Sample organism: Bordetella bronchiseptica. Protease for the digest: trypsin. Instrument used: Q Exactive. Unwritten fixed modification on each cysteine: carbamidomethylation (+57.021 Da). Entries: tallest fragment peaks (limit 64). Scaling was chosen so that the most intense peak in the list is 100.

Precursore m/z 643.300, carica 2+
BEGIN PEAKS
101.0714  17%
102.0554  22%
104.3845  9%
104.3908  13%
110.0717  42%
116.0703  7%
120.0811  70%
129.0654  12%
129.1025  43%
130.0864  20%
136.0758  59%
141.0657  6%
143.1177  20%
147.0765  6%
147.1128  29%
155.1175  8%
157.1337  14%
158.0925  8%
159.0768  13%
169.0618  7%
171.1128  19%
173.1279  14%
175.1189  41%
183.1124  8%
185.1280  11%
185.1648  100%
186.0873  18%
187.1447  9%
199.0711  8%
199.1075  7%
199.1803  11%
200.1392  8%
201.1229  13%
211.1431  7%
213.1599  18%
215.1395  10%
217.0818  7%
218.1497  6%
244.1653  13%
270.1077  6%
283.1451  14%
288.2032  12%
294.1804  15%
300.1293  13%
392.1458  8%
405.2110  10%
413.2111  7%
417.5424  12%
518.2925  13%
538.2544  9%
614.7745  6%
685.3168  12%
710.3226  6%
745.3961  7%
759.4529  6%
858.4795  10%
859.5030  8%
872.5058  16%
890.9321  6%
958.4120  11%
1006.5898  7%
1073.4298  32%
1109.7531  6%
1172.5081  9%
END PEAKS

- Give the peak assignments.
  147.11 is y1; 294.18 is y2; 538.25 is y4; 685.32 is y5; 958.41 is y8; 1073.43 is y9; 1172.51 is y10; 213.16 is b2; 129.10 is y1-H2O; 130.09 is y1-NH3; 405.21 is y3-H2O; 185.16 is a2; 392.15 is int EFD; 102.06 is immonium E; 120.08 is immonium F

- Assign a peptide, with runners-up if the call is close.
  IVDGSEFDEFK (firm)